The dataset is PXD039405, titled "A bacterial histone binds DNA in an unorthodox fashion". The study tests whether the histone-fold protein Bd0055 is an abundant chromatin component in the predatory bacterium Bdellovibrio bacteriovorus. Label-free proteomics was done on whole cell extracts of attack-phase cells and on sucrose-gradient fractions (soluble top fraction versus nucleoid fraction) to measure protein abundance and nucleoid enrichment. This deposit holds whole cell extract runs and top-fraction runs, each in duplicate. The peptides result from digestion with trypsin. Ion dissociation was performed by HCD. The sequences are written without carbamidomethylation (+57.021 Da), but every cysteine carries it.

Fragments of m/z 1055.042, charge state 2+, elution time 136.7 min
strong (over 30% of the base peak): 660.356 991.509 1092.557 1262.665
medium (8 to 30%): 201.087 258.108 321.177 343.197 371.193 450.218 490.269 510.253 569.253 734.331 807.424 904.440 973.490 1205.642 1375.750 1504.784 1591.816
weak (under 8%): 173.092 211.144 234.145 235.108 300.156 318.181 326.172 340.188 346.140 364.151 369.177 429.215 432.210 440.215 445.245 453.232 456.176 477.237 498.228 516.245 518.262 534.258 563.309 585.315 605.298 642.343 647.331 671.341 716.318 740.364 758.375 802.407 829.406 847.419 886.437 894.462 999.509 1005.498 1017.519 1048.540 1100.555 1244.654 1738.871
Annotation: 234.145 y2 +SK | 321.177 y3 +S | 450.218 y4 +E | 563.309 y5 +L | 660.356 y6 +P | 807.424 y7 +F | 894.462 y8 +S | 991.509 y9 +P | 1092.557 y10 +T | 1205.642 y11 +L | 1262.665 y12 +G | 1375.750 y13 +L | 1504.784 y14 +E | 1591.816 y15 +S | 1738.871 y16 +F | 201.087 b2 +AE | 258.108 b3 +G | 371.193 b4 +L | 518.262 b5 +F | 605.298 b6 +S | 734.331 b7 +E | 847.419 b8 +L | 904.440 b9 +G | 1017.519 b10 +L | 432.210 y4-H2O | 642.343 y6-H2O | 973.490 y9-H2O | 1244.654 y12-H2O | 716.318 b7-H2O | 829.406 b8-H2O | 886.437 b9-H2O | 999.509 b10-H2O | 1100.555 b11-H2O | 173.092 a2 | 343.197 a4 | 490.269 a5 | 211.144 internal PL | 235.108 internal FS | 300.156 internal EGL | 318.181 internal GLF | 340.188 internal PLE | 346.140 internal FSE-H2O | 364.151 internal FSE | 429.215 internal PSFP | 445.245 internal SFPL | 477.237 internal LFSE | 671.341 internal PSFPLE
Call: AEGLFSELGLTPSFPLESSK, 99%
Mods: none
Molecular formula: C96H149N21O32
Share of listed intensity explained: 89%
Bonds covered: 17 of 19
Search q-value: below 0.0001
Residues the ladder does not order: A1-E2, S19-K20